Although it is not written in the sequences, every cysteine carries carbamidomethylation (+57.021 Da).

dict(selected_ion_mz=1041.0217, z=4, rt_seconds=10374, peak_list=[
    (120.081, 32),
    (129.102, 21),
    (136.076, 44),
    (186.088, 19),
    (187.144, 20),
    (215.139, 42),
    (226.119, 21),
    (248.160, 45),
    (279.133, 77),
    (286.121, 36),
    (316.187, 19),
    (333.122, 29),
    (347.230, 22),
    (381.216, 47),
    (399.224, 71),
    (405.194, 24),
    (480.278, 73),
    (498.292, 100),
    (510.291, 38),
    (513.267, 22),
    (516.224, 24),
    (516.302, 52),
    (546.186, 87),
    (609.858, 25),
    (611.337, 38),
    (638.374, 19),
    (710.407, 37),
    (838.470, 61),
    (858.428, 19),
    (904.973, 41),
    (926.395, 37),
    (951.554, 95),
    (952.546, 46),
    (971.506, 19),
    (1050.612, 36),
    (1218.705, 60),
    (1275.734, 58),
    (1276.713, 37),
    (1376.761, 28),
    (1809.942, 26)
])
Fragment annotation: y2 248.16 | y3 347.23 | y4 510.29 | y5 611.34 | y6 710.41 | y7 838.47 | y8 951.55 | y9 1050.61 | y11 1218.71 | y11^2 609.86 | y12 1275.73 | y12^2 638.37 | y13 1376.76 | y17^2 904.97 | b2 215.14 | b3 316.19 | b5 516.30 | y1-H2O 129.10 | b4-H2O 399.22 | b5-H2O 498.29 | a2 187.14 | int. GQ 186.09 | int. GPA 226.12 | int. PMG 286.12 | int. M[+15.9949]GQ 333.12 | int. PDM[+15.9949]GE 546.19 | immonium F 120.08 | immonium Y 136.08
Call: TLTTVPDM[+15.9949]GEPSLTLYTAM[+15.9949]GQIPMGFTGPAVLQVTYVTK
Match confidence: favoured
Runners-up: TLTTVPDM[+15.9949]GEPSLTLYTAMGQIPM[+15.9949]GFTGPAVLQVTYVTK - outside chance; TLTTVPDMGEPSLTLYTAM[+15.9949]GQIPM[+15.9949]GFTGPAVLQVTYVTK - outside chance
Same sequence; the site is what is uncertain.
Source protein: Uncharacterized protein (DPMN_097920, A0A9D4LBC7)
Measured neutral mass: 4160.058 Da

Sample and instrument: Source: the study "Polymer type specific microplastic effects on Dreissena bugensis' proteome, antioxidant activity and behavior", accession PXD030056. Material from Dreissena rostriformis bugensis was analysed. Conditions of this sample: material: digestive gland. Proteins were subjected to digestion with trypsin. Source instrument: Q Exactive HF-X.